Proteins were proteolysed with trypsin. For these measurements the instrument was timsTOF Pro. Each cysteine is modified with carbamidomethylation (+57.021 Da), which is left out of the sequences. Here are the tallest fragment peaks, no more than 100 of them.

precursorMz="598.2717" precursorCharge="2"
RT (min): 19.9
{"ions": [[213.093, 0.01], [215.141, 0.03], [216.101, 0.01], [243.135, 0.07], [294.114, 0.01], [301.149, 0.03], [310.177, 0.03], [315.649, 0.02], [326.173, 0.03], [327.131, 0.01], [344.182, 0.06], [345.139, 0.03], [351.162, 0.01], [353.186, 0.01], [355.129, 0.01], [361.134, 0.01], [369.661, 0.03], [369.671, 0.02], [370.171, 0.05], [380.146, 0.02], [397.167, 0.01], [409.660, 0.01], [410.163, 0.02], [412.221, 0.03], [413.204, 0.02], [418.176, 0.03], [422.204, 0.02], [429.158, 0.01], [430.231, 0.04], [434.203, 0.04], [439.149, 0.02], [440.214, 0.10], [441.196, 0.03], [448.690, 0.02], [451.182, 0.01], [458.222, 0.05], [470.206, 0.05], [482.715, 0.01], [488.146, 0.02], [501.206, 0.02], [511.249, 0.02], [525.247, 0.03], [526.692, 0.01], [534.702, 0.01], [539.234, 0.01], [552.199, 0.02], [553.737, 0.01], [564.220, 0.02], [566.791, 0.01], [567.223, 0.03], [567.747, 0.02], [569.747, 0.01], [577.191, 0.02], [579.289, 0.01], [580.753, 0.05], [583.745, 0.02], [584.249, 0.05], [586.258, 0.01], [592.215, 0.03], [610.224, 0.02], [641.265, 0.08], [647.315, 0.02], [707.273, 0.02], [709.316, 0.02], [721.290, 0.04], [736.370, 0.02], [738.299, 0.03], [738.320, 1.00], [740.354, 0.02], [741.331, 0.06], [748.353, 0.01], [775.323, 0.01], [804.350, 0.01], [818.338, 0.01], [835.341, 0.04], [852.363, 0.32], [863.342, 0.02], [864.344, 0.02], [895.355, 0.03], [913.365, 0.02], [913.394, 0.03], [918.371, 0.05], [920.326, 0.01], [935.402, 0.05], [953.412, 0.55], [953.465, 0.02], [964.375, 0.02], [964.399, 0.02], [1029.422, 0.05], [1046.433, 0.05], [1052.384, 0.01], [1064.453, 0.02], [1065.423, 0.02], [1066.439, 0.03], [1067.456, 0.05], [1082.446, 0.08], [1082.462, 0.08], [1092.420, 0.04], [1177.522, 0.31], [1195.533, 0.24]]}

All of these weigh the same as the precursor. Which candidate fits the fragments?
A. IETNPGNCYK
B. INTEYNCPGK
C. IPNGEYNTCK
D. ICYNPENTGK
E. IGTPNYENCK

IETNPGNCYK (A).

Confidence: 99%
Fragment annotation:
m/z 215.141: a2
m/z 243.135: b2
m/z 310.177: y2
m/z 326.173: b3-H2O
m/z 327.131: internal-ETN-H2O
m/z 344.182: b3
m/z 345.139: internal-ETN
m/z 369.661: y6++
m/z 370.171: internal-TNPG
m/z 418.176: y7-NH3++
m/z 430.231: a4
m/z 440.214: b4-H2O
m/z 441.196: b4-NH3
m/z 458.222: b4
m/z 470.206: y3
m/z 567.223: y4-NH3
m/z 584.249: y4
m/z 592.215: internal-PGNCY
m/z 641.265: y5
m/z 709.316: b7-NH3
m/z 721.290: y6-NH3
m/z 738.320: y6
m/z 835.341: y7-NH3
m/z 852.363: y7
m/z 935.402: y8-H2O
m/z 953.412: y8
m/z 1064.453: y9-H2O
m/z 1065.423: y9-NH3
m/z 1082.462: y9
m/z 1195.533: precursor